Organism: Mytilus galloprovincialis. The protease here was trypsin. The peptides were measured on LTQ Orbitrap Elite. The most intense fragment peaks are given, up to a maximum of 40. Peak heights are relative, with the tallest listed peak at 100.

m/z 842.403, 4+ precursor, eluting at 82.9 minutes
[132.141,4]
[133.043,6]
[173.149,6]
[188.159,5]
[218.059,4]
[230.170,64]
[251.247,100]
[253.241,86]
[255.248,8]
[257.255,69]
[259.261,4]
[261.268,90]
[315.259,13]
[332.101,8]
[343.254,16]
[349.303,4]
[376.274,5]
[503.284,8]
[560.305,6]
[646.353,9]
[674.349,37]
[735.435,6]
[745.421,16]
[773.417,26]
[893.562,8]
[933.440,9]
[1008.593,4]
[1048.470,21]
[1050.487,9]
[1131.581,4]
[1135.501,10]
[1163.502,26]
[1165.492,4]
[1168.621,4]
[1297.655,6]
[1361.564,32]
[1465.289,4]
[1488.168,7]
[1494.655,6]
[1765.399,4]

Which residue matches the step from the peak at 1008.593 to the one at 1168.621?
The residue matching the gap of 160.028 is cysteine (C) with carbamidomethylation, residue mass 160.031.

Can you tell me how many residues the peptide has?
20 residues in total.

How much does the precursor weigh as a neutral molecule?
3365.583 Da, which is the difference m/z − 1.00728 multiplied by 4.

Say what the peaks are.
376.274: y1 | 893.562: y3 | 1008.593: y4 | 1168.621: y5 | 1297.655: y6 | 343.254: b1 | 503.284: b2 | 560.305: b3 | 674.349: b4 | 773.417: b5 | 933.440: b6 | 1048.470: b7 | 1163.502: b8 | 1361.564: b10-CH4SO | 315.259: a1 | 646.353: a4 | 745.421: a5 | 1135.501: a8 | 332.101: internal C[+57.0215]GN | 133.043: Imm-C(cam) | 230.170: whole tag

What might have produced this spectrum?
  [+229.1629]-IC[+57.0215]GNVC[+57.0215]DDM[+15.9949]DGTEK[+229.1629]EC[+57.0215]DC[+57.0215]K[+229.1629]K[+229.1629] - 99%

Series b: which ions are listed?
b1, b2, b3, b4, b5, b6, b7 and b8.

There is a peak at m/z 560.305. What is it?
The ion b3 gives the peak at m/z 560.305; it corresponds to the first 3 residues (ICG), charge 1+.

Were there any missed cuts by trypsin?
Yes, 2: after K14 and K19.